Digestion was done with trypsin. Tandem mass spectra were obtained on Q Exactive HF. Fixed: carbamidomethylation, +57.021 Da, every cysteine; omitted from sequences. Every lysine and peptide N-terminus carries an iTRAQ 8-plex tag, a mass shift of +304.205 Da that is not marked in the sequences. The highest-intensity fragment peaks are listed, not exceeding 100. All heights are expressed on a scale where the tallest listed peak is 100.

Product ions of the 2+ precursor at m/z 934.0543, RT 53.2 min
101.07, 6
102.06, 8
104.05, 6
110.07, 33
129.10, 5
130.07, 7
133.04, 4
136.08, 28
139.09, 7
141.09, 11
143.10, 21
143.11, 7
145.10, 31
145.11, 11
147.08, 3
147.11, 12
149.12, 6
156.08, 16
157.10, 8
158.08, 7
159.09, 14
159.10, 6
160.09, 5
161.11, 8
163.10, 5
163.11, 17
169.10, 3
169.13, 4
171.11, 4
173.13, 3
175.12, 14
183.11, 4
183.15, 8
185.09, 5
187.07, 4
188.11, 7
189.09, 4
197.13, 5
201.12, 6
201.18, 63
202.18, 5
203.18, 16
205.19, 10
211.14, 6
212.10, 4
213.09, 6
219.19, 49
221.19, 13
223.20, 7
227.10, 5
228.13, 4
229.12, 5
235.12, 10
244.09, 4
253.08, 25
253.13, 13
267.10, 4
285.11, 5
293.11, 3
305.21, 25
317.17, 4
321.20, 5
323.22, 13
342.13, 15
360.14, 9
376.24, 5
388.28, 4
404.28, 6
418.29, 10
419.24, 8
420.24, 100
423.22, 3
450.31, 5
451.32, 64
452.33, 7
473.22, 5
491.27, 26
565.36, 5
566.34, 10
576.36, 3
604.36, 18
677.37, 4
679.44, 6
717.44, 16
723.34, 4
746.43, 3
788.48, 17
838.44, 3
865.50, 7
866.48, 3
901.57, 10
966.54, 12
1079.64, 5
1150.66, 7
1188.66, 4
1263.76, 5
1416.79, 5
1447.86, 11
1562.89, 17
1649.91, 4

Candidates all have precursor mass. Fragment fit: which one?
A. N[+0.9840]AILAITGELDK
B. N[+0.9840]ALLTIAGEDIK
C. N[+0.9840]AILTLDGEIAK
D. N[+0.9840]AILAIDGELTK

Best fit: A
Looking at matched b and y ions, we get 17 for A, 12 for B, 9 for C and 13 for D.

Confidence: 0.99
Fragment annotation: 451.32 y1 +K | 566.34 y2 +D | 679.44 y3 +L | 865.50 y5 +GE | 966.54 y6 +T | 1079.64 y7 +I | 1150.66 y8 +A | 1263.76 y9 +L | 1447.86 y11 +AI | 420.24 b1 +N[+0.9840] | 491.27 b2 +A | 604.36 b3 +I | 717.44 b4 +L | 788.48 b5 +A | 901.57 b6 +I | 1188.66 b9 +TGE | 1416.79 b11 +LD | 576.36 a3 | 102.06 imm. E